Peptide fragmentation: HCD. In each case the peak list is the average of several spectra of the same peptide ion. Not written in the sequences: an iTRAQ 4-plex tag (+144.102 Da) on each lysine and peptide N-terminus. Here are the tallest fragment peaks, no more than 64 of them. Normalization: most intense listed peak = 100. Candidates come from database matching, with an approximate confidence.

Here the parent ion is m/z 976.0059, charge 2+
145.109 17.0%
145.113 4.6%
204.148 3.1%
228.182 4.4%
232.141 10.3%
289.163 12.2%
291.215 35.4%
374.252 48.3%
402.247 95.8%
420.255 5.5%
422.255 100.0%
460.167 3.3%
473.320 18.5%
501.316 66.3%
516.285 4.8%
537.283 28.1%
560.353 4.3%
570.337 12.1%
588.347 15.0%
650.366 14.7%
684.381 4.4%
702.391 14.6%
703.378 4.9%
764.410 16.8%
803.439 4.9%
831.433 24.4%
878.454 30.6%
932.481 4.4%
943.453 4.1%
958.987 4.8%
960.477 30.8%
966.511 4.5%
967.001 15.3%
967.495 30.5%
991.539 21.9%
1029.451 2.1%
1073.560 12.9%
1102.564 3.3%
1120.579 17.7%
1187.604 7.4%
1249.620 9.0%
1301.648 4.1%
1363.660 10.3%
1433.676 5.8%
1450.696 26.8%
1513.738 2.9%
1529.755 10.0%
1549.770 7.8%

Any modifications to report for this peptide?
None to report.

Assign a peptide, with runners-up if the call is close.
SGLVSNEELNNLDMK, 99%

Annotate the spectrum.
| m/z | ion |
|---|---|
| 145.109 | whole tag |
| 204.148 | a1 |
| 232.141 | b1 |
| 289.163 | b2 |
| 291.215 | y1 |
| 374.252 | a3 |
| 402.247 | b3 |
| 422.255 | y2 |
| 460.167 | internal-SNEE |
| 473.320 | a4 |
| 501.316 | b4 |
| 537.283 | y3 |
| 560.353 | a5 |
| 570.337 | b5-H2O |
| 588.347 | b5 |
| 650.366 | y4 |
| 684.381 | b6-H2O |
| 702.391 | b6 |
| 764.410 | y5 |
| 803.439 | a7 |
| 831.433 | b7 |
| 878.454 | y6 |
| 932.481 | a8 |
| 943.453 | b8-NH3 |
| 960.477 | b8 |
| 967.001 | p-H2O 2+ |
| 967.495 | p-NH3 2+ |
| 991.539 | y7 |
| 1073.560 | b9 |
| 1102.564 | y8-H2O |
| 1120.579 | y8 |
| 1187.604 | b10 |
| 1249.620 | y9 |
| 1301.648 | b11 |
| 1363.660 | y10 |
| 1433.676 | y11-NH3 |
| 1450.696 | y11 |
| 1529.755 | b13 |
| 1549.770 | y12 |

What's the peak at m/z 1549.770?
The peak at m/z 1549.770 is assigned to y12, which represents the last 12 residues (VSNEELNNLDMK), charge 1+.

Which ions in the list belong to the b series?
b1, b2, b3, b4, b5, b6, b7, b8, b9, b10, b11 and b13.

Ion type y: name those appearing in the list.
y1, y2, y3, y4, y5, y6, y7, y8, y9, y10, y11 and y12.